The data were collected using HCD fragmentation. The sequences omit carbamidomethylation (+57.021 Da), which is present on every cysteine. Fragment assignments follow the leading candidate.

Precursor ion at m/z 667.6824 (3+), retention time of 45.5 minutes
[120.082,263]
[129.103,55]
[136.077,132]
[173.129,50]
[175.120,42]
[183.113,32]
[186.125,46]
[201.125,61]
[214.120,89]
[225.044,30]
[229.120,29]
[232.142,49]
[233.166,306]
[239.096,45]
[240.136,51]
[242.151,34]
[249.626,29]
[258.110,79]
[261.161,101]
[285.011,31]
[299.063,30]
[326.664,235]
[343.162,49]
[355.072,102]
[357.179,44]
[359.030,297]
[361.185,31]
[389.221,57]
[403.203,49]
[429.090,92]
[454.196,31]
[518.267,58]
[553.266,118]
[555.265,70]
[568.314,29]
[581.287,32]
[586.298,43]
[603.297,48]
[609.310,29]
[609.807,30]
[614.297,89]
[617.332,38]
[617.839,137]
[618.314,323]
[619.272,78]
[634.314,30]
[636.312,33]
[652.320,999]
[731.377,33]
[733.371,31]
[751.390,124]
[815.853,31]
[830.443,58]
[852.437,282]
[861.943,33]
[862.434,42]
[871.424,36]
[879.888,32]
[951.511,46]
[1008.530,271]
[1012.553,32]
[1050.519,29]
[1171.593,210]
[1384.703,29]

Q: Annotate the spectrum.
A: {"y1": 175.120, "y2": 232.142, "y3": 361.185, "y4++": 249.626, "y5": 555.265, "y6": 652.320, "y6++": 326.664, "y7": 751.390, "y8": 852.437, "y9": 951.511, "y10": 1008.530, "y11": 1171.593, "y11++": 586.298, "y13": 1384.703, "b2": 261.161, "b3": 389.221, "b4": 518.267, "b5": 617.332, "b6": 731.377, "b7": 830.443, "b9": 1050.519, "y6-H2O": 634.314, "y7-H2O": 733.371, "y16-H2O++": 861.943, "y16-NH3++": 862.434, "a2": 233.166, "internal VT-CO": 173.129, "internal VT-H2O": 183.113, "internal VN-CO": 186.125, "internal VT": 201.125, "internal VN": 214.120, "internal EV": 229.120, "internal LQ": 242.151, "internal QE": 258.110, "internal EVN": 343.162, "internal QEV": 357.179, "Imm-F": 120.082, "Imm-Y": 136.077}

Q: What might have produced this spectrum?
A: FLQEVNVYGVTVPGHEGR
Reliability: 99%
Not ruled out: none found

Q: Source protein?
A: Long-chain fatty acid transport protein 3 (SLC27A3, Q5K4L6), residues 569 to 586.

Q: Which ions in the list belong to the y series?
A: y1, y2, y3, y4, y5, y6, y7, y8, y9, y10, y11 and y13.